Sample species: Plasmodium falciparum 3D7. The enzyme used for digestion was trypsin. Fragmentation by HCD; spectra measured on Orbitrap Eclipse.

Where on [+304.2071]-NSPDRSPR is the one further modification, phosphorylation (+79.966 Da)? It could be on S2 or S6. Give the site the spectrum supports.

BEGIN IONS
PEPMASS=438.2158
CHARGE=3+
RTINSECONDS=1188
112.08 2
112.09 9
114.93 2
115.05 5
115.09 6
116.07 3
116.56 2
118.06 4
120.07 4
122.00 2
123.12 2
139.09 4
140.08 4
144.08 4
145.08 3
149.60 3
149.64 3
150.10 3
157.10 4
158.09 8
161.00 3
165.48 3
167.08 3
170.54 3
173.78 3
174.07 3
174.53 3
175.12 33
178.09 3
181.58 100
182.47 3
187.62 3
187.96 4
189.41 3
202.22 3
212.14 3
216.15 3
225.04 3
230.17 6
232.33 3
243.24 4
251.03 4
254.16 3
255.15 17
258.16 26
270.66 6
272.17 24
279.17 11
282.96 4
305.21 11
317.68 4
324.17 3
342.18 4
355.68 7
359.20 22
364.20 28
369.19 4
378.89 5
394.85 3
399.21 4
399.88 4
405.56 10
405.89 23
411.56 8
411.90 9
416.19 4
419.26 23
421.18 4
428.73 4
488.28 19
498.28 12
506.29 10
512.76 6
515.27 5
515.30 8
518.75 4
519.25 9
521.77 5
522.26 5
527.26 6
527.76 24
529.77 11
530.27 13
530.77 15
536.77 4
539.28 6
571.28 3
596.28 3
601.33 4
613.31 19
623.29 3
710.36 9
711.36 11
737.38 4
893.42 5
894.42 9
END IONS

Take y4++ at 258.16, y3 at 359.20 and y6++ at 364.20: this evidence fits S2 and not S6. With the modification at S2, the peptide reads [+304.2071]-NS[+79.9663]PDRSPR.

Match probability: 99%
Assigned peaks: 175.12 (y1); 364.20 (y6++); 258.16 (y4++); 272.17 (y2); 419.26 (b1); 359.20 (y3); 488.28 (b2-H3PO4); 613.31 (y5-NH3); 255.15 (y2-NH3); 498.28 (y4-NH3); 305.21 (tag ion); 405.56 (precursor-H3PO4+++); 112.09 (imm(R-NH3)); 710.36 (y6-NH3); 158.09 (y1-NH3); 515.30 (y4); 355.68 (y6-NH3++); 369.19 (internal PDR); 342.18 (y3-NH3); 428.73 (b5-H3PO4++); 254.16 (y2-H2O)